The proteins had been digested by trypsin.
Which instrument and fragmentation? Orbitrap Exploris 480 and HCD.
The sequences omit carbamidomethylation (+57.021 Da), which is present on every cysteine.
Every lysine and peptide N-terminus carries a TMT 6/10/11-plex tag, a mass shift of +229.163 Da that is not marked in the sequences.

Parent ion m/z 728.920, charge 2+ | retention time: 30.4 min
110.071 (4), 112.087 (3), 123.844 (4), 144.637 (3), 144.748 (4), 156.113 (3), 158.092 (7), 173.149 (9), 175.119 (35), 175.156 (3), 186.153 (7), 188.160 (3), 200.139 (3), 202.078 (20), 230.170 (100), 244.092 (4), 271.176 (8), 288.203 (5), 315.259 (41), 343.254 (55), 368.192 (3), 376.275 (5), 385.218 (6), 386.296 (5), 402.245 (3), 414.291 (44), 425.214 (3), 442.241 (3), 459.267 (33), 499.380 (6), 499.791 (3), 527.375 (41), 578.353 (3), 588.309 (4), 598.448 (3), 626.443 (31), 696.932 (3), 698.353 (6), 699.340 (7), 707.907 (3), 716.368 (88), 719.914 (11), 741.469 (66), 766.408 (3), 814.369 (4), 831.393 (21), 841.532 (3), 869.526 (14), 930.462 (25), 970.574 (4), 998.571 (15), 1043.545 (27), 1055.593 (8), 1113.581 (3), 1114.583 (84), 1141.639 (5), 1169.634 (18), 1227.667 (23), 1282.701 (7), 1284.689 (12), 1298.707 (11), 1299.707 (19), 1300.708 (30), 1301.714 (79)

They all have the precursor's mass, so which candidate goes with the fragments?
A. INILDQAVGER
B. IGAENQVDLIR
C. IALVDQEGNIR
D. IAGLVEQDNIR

Chosen: C (IALVDQEGNIR). Counting the matched b and y ions gives 4 for A, 6 for B, 19 for C and 10 for D.

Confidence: 99%
Interpreted peaks:
mz,ion
112.09,R-NH3 immonium
158.09,y1-NH3
175.12,y1
230.17,intact tag
244.09,internal-DQ
271.18,y2-NH3
288.20,y2
315.26,a1
343.25,b1
385.22,y3-NH3
386.30,a2
402.25,y3
414.29,b2
442.24,y4-NH3
459.27,y4
499.38,a3
527.38,b3
588.31,y5
598.45,a4
626.44,b4
698.35,y6-H2O
699.34,y6-NH3
716.37,y6
719.91,prec-H2O++
741.47,b5
814.37,y7-NH3
831.39,y7
841.53,a6
869.53,b6
930.46,y8
970.57,a7
998.57,b7
1043.55,y9
1055.59,b8
1114.58,y10
1141.64,a9
1169.63,b9